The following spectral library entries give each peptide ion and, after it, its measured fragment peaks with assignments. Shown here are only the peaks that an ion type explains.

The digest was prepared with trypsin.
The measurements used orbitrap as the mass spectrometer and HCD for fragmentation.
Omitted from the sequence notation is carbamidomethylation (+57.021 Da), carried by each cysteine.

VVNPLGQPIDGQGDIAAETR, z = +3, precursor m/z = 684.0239
[171.1496,3837] (a2)
[175.1194,1411] (y1)
[199.1448,2196] (b2)
[276.1671,3923] (y2)
[313.1865,3192] (b3)
[326.1720,2425] (int. PID)
[396.2255,3521] (int. PLGQ)
[405.2101,1536] (y3)
[476.2474,4599] (y4)
[511.2541,1824] (int. PIDGQ)
[547.2831,9999] (y5)
[660.3671,5783] (y6)
[671.8387,4467] (y13++)
[691.3798,2094] (b7-NH3)
[708.4034,7145] (b7)
[775.3961,2652] (y7)
[832.4140,9849] (y8)
[1017.4918,3666] (y10)
[1115.5071,1351] (y11-NH3)
[1132.5181,9649] (y11)
[1342.6436,2230] (y13)
Confidence: 0.99

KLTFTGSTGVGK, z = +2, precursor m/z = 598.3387
[129.1023,9999] (y1-H2O)
[147.1127,2685] (y1)
[589.3284,2020] (prec-H2O++)
[605.3309,1461] (y7)
[706.3677,2023] (y8)
[853.4385,2191] (y9)
[954.4824,3496] (y10)
[1067.5756,1787] (y11)
Confidence: 0.99

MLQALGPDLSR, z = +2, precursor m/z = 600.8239
[217.1382,5158] (a2)
[373.1923,2249] (b3)
[469.7548,1908] (y9-H2O++)
[587.3107,2320] (y5)
[644.3377,9999] (y6)
[757.4211,3472] (y7)
[828.4564,4762] (y8)
[956.5078,3264] (y9)
Confidence: 0.99